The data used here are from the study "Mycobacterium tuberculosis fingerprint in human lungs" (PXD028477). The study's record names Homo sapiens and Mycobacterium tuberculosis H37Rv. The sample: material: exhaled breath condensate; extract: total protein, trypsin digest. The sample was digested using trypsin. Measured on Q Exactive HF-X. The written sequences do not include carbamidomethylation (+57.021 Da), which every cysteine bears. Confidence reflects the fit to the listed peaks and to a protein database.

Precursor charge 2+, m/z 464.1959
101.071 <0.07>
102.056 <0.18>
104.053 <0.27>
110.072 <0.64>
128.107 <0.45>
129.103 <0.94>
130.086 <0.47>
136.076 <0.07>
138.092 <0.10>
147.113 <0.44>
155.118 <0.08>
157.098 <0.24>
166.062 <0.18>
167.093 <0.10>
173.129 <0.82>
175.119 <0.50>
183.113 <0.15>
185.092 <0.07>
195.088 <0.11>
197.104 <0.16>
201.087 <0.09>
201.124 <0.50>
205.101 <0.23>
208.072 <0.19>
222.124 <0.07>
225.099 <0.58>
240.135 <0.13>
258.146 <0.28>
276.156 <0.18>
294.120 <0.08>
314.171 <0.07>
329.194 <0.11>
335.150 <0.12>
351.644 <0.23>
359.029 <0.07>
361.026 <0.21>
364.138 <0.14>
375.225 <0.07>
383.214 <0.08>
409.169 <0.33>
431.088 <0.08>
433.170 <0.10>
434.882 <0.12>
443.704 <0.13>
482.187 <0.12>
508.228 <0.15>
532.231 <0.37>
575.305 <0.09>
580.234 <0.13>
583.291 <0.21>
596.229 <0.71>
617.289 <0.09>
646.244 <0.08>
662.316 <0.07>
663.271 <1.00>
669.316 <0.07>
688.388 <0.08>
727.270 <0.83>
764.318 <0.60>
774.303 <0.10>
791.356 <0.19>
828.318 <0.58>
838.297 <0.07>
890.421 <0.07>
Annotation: 104.053: imm M; 173.129: a2; 175.119: y1; 183.113: b2-H2O; 201.124: b2; 335.150: y2; 364.138: y5++; 482.187: y3; 532.231: y4-CH4SO; 596.229: y4; 663.271: y5-CH4SO; 727.270: y5; 764.318: y6-CH4SO; 828.318: y6
Likeliest peptide: VTMNM[Oxidation]CR - probable, 95%
Calculated monoisotopic mass: 926.3772 Da | Error: +0.0 ppm | Organism: Bos taurus | Order not fixed by the main ion series: none